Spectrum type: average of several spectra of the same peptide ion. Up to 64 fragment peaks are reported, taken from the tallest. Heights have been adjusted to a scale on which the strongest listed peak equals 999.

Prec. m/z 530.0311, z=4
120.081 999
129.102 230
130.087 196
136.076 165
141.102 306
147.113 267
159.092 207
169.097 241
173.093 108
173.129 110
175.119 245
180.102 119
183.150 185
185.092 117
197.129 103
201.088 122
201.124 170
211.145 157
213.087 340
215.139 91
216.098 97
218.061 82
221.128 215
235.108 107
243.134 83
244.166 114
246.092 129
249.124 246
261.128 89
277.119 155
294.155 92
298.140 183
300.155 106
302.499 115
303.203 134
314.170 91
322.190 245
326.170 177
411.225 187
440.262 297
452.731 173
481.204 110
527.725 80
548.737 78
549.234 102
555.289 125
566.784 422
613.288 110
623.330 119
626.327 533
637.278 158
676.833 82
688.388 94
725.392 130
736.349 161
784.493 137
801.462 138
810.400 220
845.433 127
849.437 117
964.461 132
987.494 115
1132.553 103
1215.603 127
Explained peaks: 120.08 (imm(F)), 129.10 (y(1)-H2O+), 130.09 (y(1)-NH3+), 147.11 (y(1)+), 183.15 (a(2)+), 211.15 (b(2)+), 294.16 (internal-HGV), 298.14 (internal-PAE), 303.20 (y(3)+), 314.17 (internal-AEL), 411.23 (b(4)+), 440.26 (y(4)+), 481.20 (internal-HDID), 555.29 (y(5)+), 623.33 (b(11)++), 626.33 (y(6)+), 676.83 (y(12)++), 725.39 (y(7)+), 845.43 (y(15)-NH3++), 987.49 (y(9)+), 1215.60 (y(11)+)
Matches:
1) IPAELIQHDIDFVADHGVK, probability 0.99
Intensity explained: 40%
Bonds covered: 12 of 18
Order not fixed by the main ion series: I1-P2, A3-E4, L5-Q7, D9-I10, G17-V18

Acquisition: Sample source (organism): Escherichia coli. Dissociation method: HCD.